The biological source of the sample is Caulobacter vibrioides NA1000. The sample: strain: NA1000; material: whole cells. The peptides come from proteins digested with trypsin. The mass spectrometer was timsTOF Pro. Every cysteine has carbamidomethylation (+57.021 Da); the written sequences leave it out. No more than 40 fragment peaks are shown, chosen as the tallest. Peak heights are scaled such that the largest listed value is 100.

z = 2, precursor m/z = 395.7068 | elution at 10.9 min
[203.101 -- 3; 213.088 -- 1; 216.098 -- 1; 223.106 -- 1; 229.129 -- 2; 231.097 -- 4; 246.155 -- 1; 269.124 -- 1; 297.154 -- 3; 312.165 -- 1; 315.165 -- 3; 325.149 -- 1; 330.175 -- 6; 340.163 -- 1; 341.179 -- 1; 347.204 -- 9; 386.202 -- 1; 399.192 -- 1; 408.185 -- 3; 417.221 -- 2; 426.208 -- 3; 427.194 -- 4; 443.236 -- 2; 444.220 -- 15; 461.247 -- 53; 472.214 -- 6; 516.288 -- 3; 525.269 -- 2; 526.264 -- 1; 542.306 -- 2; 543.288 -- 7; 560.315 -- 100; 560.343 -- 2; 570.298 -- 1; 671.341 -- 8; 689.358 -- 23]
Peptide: TEVNTAR (99%)
Modified residues: none; Calculated monoisotopic mass: 789.3981 Da; Mass error: +1.2 ppm; Share of listed intensity explained: 88%; Bonds covered: 5 of 6; Measured neutral mass: 789.399 Da
Peak annotations:
[203.101 -- 3 <a2>; 213.088 -- 1 <b2-H2O>; 216.098 -- 1 <internal-NT>; 223.106 -- 1 <none>; 229.129 -- 2 <y2-NH3>; 231.097 -- 4 <b2>; 246.155 -- 1 <y2>; 269.124 -- 1 <none>; 297.154 -- 3 <internal-VNT-H2O>; 312.165 -- 1 <none>; 315.165 -- 3 <internal-VNT>; 325.149 -- 1 <none>; 330.175 -- 6 <y3-NH3>; 340.163 -- 1 <none>; 341.179 -- 1 <none>; 347.204 -- 9 <y3>; 386.202 -- 1 <internal-VNTA>; 399.192 -- 1 <none>; 408.185 -- 3 <none>; 417.221 -- 2 <none>; 426.208 -- 3 <none>; 427.194 -- 4 <none>; 443.236 -- 2 <y4-H2O>; 444.220 -- 15 <y4-NH3>; 461.247 -- 53 <y4>; 472.214 -- 6 <none>; 516.288 -- 3 <none>; 525.269 -- 2 <none>; 526.264 -- 1 <none>; 542.306 -- 2 <y5-H2O>; 543.288 -- 7 <y5-NH3>; 560.315 -- 100 <y5>; 560.343 -- 2 <none>; 570.298 -- 1 <none>; 671.341 -- 8 <y6-H2O>; 689.358 -- 23 <y6>]